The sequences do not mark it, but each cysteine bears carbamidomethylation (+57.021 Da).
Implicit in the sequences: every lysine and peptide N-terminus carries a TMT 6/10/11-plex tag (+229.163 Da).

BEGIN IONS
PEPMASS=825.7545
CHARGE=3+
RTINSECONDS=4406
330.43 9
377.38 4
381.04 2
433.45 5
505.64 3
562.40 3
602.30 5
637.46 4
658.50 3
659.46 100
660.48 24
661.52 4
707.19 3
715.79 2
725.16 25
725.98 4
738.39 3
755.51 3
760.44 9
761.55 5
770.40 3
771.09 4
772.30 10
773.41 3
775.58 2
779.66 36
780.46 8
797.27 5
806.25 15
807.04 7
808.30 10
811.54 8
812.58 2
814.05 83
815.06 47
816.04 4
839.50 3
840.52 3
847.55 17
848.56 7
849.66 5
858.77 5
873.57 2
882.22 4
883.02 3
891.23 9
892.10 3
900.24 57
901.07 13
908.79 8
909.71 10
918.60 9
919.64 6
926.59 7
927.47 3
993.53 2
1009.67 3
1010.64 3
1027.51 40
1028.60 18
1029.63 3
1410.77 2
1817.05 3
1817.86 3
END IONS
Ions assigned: 330.43 (y4(2+)) | 377.38 (b1) | 433.45 (y2) | 562.40 (y3) | 637.46 (b3) | 659.46 (y4) | 660.48 (y4+i) | 725.16 (y12(2+)) | 738.39 (b4) | 760.44 (y5) | 761.55 (y5+i) | 770.40 (b12-H2O(2+)) | 775.58 (y13(2+)) | 779.66 (b12(2+)) | 806.25 (b13-H2O(2+)) | 811.54 (a5) | 839.50 (b5) | 847.55 (y6) | 848.56 (y6+i) | 900.24 (b15-H2O(2+)) | 908.79 (b15(2+)) | 918.60 (y7) | 919.64 (y7+i) | 926.59 (b6) | 927.47 (b6+i) | 1009.67 (b7-H2O) | 1027.51 (b7) | 1028.60 (b7+i) | 1410.77 (b11) | 1817.05 (b15) | 1817.86 (b15+i)
Putative peptide: FPYTTSTPGN[+0.9840]NFASTPEGK, probability 60%; alternatively FPYTTSTPGNN[+0.9840]FASTPEGK, probability 35%

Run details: Origin (species): Synechococcus elongatus PCC 7942 = FACHB-805. The sample: strain: PCC 7942; time: dawn; extract: insoluble pellet fraction. Digestion protease: trypsin. The mass spectrometer used was Orbitrap Fusion Lumos, with CID as the fragmentation method. Expect fragment mass errors of up to 0.5 m/z.